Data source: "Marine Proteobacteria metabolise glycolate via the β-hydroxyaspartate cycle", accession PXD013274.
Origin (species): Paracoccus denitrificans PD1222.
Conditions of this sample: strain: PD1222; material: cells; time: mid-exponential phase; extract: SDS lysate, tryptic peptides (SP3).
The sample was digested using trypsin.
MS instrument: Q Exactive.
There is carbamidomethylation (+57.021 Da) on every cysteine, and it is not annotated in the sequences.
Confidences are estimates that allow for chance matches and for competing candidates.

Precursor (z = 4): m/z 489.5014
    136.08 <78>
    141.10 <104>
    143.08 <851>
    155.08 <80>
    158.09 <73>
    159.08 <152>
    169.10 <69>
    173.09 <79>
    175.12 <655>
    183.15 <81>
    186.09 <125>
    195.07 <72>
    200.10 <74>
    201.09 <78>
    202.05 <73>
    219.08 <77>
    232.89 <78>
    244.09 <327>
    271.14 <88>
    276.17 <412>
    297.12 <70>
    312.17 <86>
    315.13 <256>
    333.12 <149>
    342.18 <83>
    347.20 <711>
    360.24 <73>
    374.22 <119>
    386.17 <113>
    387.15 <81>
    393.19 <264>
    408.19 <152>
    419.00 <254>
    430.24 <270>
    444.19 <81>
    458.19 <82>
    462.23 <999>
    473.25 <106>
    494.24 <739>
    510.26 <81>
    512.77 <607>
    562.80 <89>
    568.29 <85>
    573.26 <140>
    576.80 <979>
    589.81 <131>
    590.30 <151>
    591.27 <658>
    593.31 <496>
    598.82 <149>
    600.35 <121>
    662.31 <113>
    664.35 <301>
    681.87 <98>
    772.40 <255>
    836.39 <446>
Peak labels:
143.08 → b2
158.09 → y1-NH3
175.12 → y1
276.17 → y2
347.20 → y3
387.15 → b4
458.19 → b5
462.23 → y4
573.26 → y5-H2O
589.81 → b12-H2O++
590.30 → b12-NH3++
591.27 → y5
598.82 → b12++
662.31 → y6
Plausible peptides:
1. AAEDAKKPIGQSPAEDATR | confident, 99%
Mods: none
Elemental formula: C81H135N25O31
Calculated mass: 1953.9756 Da
Protein's organism: Paracoccus denitrificans
Precursor neutral mass: 1953.976 Da
Order not shown by the fragments: E3-D4, K6-S12
Likely co-fragmented peptide: AAGDAVTAM[Oxidation]R/2 at m/z 489.74, with b3 200.10, b4 315.13, b5 386.17, y3 393.19, y4 494.24, y5 593.31, y6 664.35, y8 836.39